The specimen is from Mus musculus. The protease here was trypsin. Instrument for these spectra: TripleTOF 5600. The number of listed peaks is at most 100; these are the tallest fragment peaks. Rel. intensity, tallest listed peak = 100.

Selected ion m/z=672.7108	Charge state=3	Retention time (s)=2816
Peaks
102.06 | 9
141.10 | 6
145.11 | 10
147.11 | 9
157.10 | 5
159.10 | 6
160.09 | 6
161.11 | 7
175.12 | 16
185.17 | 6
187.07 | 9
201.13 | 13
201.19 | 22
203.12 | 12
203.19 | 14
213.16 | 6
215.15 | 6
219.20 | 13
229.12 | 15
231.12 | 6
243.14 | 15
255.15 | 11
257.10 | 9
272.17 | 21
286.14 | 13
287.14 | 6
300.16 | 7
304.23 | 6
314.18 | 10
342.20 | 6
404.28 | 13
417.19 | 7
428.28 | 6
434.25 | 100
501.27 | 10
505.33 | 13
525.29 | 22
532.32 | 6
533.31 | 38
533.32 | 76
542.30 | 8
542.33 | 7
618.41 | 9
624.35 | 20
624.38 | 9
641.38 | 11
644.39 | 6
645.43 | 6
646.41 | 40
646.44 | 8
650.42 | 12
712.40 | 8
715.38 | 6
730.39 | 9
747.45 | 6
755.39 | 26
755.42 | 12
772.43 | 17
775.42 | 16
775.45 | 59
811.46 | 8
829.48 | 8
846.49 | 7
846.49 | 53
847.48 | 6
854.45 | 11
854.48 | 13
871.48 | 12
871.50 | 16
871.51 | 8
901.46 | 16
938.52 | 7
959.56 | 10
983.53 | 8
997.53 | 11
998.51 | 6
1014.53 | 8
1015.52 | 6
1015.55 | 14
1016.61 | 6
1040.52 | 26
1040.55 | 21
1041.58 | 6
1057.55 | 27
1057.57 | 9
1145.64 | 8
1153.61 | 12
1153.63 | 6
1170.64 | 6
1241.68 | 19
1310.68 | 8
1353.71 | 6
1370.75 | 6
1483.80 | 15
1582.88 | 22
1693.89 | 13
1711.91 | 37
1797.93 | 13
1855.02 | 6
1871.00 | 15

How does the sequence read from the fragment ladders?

The precursor, m/z 672.7108 with charge state 3+, has neutral mass 2015.111 Da.

y ladder (C-terminus first), start = water + proton (19.018):
y1 175.12: +156.10 = R
y2 272.17: +97.05 = P
y(n) 641.38: +369.21 = an unassigned stretch
y(n) 772.43: +131.05 = M
y(n) 871.50: +99.07 = V
y(n) 1057.55: +186.05 = perhaps A + D, or E + G (order unknown)
y(n) 1170.64: +113.09 = L/I
y(n) 1241.68: +71.04 = A
y(n) 1483.80: +242.12 = perhaps E + L/I, or N + Q (order unknown)
y(n) 1582.88: +99.08 = V
Whole peptide (MH+) minus the last y ion: 433.24 = E with the terminal +304.21

Reading the b ions from the N-terminus, with a proton (1.007) as the start:
b1 434.25: +433.24 = E with the terminal +304.21
b2 533.32: +99.07 = V
b3 646.41: +113.09 = L/I
b4 775.45: +129.04 = E
b5 846.49: +71.04 = A
b6 959.56: +113.07 = L/I
b(n) 1145.64: +186.08 = perhaps W, or A + D, or E + G (order unknown)

These singly charged ions give only part of the sequence: [iTRAQ8plex]-EVLEAL[186.08 Da]VM[369.21 Da]PR. I and L are not distinguished.

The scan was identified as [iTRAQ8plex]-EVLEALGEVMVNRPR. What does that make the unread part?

GE accounts for the 186.08 gap (calc. 186.064).
VNR accounts for the 369.21 gap (calc. 369.212).
Calculated mass 2015.114 Da; observed 2015.111 Da.

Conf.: 0.99
Fragment matches: y1+ (175.12); y2+ (272.17); y5+ (641.38); y6+ (772.43); y7+ (871.50); y9+ (1057.55); y10+ (1170.64); y11+ (1241.68); y13+ (1483.80); y14+ (1582.88); b1+ (434.25); b2+ (533.32); b3+ (646.41); b4+ (775.45); b5+ (846.49); b6+ (959.56); b7+ (1016.61); b8+ (1145.64); y2-NH3+ (255.15); y4-NH3+ (525.29); y5-NH3+ (624.35); y6-NH3+ (755.39); y7-NH3+ (854.48); y9-NH3+ (1040.52); y10-NH3+ (1153.61); y12-NH3+ (1353.71); a2+ (505.33); a3+ (618.41); internal GE (187.07); Imm-E (102.06)